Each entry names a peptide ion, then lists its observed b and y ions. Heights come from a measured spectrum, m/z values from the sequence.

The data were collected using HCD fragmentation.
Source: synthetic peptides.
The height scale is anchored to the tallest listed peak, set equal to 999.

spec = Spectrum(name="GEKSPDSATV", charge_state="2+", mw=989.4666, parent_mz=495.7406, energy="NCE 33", masses=[118.0863, 187.0713, 219.1339, 315.1663, 351.1587, 402.1983, 437.2010, 589.2828, 614.2780, 701.3101, 772.3472, 804.4098, 873.3948], heights=[432, 193, 999, 109, 68, 240, 73, 97, 153, 196, 628, 135, 121], assignment=["y1", "b2", "y2", "b3", "b7 2+", "b4", "b9 2+", "y6", "b6", "b7", "b8", "y8", "b9"])

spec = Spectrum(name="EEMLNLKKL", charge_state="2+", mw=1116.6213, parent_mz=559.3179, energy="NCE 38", masses=[132.1019, 259.0925, 260.1969, 308.2130, 364.7551, 388.2918, 390.1329, 430.2753, 493.7706, 494.7966, 501.3759, 503.2170, 615.4188, 617.2599, 728.5029, 859.5434, 986.5339, 988.5859], heights=[134, 999, 804, 24, 40, 510, 167, 55, 60, 11, 196, 18, 427, 13, 263, 179, 45, 17], assignment=["y1", "b2", "y2", "y5 2+", "y6 2+", "y3", "b3", "y7 2+", "b8 2+", "y8 2+", "y4", "b4", "y5", "b5", "y6", "y7", "b8", "y8"])

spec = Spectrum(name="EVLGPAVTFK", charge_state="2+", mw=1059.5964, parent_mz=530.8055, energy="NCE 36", masses=[147.1128, 229.1183, 294.1812, 331.6972, 342.2024, 360.2080, 395.2289, 416.7500, 494.2973, 565.3344, 662.3872, 719.4086, 832.4927, 931.5612], heights=[208, 492, 242, 575, 11, 52, 768, 4, 325, 299, 557, 999, 447, 10], assignment=["y1", "b2", "y2", "y6 2+", "b3", "y7 2+", "y3", "y8 2+", "y4", "y5", "y6", "y7", "y8", "y9"])

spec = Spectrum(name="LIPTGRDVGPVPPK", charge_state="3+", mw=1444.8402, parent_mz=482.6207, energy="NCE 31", masses=[147.1128, 171.1128, 227.1754, 244.1656, 341.2183, 426.7505, 482.2973, 482.7823, 511.2931, 561.8170, 610.3433], heights=[233, 54, 148, 301, 999, 75, 357, 125, 87, 210, 655], assignment=["y1", "y3 2+", "b2", "y2", "y3", "b8 2+", "b5", "y9 2+", "y10 2+", "y11 2+", "y12 2+"])

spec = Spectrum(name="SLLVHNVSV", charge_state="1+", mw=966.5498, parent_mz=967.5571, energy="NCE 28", masses=[314.2074, 413.2758, 550.3348, 555.2885, 654.3569, 664.3777, 763.4461, 767.4410, 850.4781], heights=[220, 102, 605, 927, 114, 780, 999, 67, 226], assignment=["b3", "b4", "b5", "y5", "y6", "b6", "b7", "y7", "b8"])

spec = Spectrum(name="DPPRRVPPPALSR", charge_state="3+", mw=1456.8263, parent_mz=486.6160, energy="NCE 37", masses=[175.1190, 213.0870, 262.1510, 272.1661, 311.6746, 320.6925, 369.2189, 375.2350, 409.7352, 446.2722, 496.8036, 543.3250, 623.3806, 640.3777, 737.4304, 836.4988], heights=[664, 57, 67, 53, 61, 344, 222, 90, 27, 179, 70, 999, 176, 519, 545, 103], assignment=["y1", "b2", "y2", "y5 2+", "b5 2+", "y6 2+", "y7 2+", "y3", "b7 2+", "y4", "y9 2+", "y5", "y11 2+", "y6", "y7", "y8"])

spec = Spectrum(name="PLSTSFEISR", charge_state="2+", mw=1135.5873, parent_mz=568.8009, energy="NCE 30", masses=[175.1190, 211.1441, 262.1510, 298.1761, 326.1767, 375.2350, 399.2238, 486.2558, 504.2776, 520.2745, 651.3461, 738.3781, 839.4258, 926.4578, 1039.5419], heights=[79, 456, 37, 129, 22, 42, 27, 13, 64, 13, 121, 186, 183, 999, 251], assignment=["y1", "b2", "y2", "b3", "y5 2+", "y3", "b4", "b5", "y4", "y9 2+", "y5", "y6", "y7", "y8", "y9"])